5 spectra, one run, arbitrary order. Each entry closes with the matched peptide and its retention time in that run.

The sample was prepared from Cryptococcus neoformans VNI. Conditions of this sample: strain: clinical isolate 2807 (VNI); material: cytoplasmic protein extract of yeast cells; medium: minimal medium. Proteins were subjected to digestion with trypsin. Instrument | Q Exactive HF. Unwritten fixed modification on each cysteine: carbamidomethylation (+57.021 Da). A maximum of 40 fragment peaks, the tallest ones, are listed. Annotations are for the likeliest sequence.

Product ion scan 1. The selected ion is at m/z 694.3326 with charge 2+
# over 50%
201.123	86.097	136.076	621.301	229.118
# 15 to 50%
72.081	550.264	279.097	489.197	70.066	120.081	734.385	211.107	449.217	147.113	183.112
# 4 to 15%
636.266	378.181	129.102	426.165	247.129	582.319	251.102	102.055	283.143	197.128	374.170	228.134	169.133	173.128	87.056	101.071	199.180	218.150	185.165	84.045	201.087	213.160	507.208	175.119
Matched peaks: y1 (147.113), y2 (218.150), y3 (378.181), y4 (449.217), y5 (550.264), y6 (621.301), y7 (734.385), b2 (229.118), b4 (507.208), y1-H2O (129.102), b2-H2O (211.107), b3-H2O (374.170), b4-H2O (489.197), b5-H2O (636.266), a1 (102.055), a2 (201.123), int(YD-CO) (251.102), int(YD) (279.097), int(YDF) (426.165), immonium V (72.081), immonium E-H2O (84.045), immonium L/I (86.097), immonium F (120.081), immonium Y (136.076)
Rank 1: EVYDFLATACAK - 99%
RT: 88.8 min

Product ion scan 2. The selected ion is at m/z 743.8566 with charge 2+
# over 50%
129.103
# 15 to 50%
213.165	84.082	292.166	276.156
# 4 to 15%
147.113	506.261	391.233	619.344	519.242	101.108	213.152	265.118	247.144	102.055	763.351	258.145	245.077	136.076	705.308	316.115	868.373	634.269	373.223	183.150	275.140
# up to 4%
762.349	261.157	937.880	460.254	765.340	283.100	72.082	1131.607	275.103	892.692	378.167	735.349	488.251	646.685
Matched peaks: y1 (147.113), y2 (276.156), y4 (519.242), y5 (634.269), y6 (705.308), y7 (868.373), b2 (292.166), b3 (391.233), b4 (506.261), b5 (619.344), y1-H2O (129.103), y2-H2O (258.145), b2-NH3 (275.140), b3-H2O (373.223), b4-H2O (488.251), a1 (101.108), precursor-NH3^2 (735.349), int(YVD) (378.167), immonium V (72.082), immonium K-NH3 (84.082), immonium E (102.055), immonium Y (136.076)
Rank 1: KYVDIYADNEEK - 99%
RT: 41.6 min

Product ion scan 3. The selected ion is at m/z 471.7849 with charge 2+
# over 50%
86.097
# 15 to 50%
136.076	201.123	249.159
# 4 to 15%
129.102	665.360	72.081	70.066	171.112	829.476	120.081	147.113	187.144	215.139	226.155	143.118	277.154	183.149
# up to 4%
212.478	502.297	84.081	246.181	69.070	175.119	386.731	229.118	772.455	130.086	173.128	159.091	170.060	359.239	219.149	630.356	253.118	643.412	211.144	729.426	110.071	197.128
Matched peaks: y1 (147.113), y2 (246.181), y6 (643.412), y7 (772.455), y7^2 (386.731), y8 (829.476), b2 (171.112), y1-H2O (129.102), y1-NH3 (130.086), a2 (143.118), immonium V (72.081), immonium K-NH3 (84.081), immonium L/I (86.097)
Rank 1: IGEGINLVK - 99%
RT: 63.5 min

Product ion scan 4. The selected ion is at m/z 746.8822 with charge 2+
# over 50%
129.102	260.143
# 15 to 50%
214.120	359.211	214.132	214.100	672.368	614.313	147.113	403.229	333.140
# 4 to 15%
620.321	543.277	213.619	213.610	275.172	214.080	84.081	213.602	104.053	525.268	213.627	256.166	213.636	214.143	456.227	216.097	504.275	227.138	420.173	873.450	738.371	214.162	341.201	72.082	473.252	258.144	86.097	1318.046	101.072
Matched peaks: y1 (147.113), y2 (275.172), y4 (403.229), y5 (504.275), y7 (672.368), y9 (873.450), b2 (260.143), b3 (359.211), b4 (473.252), b5 (620.321), y1-H2O (129.102), y2-NH3 (258.144), b3-H2O (341.201), b4-NH3 (456.227), precursor-NH3^2 (738.371), immonium V (72.082), immonium K-NH3 (84.081), immonium Q (101.072), immonium M (104.053)
Rank 1: MKVNFSNPATGAQK - 99%
RT: 42.9 min

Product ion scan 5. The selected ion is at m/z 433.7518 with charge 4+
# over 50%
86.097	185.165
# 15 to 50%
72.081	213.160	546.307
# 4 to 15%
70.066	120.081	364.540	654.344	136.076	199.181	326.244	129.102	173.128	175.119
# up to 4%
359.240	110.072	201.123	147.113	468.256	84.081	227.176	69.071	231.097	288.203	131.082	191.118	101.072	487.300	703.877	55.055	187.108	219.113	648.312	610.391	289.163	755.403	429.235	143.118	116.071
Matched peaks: y1 (175.119), y2 (288.203), y3 (359.240), y4 (487.300), y9^2 (546.307), y9^3 (364.540), y11^2 (654.344), y12^2 (703.877), b2 (213.160), b3 (326.244), a2 (185.165), int(VT-CO) (173.128), int(II-CO) (199.181), int(VT) (201.123), int(II) (227.176), int(IVTD) (429.235), int(DPRV) (468.256), immonium P (70.066), immonium V (72.081), immonium L/I (86.097), immonium Q (101.072), immonium H (110.072)
Rank 1: VIIVTDPRVDHQAIR - 99%
RT: 55.0 min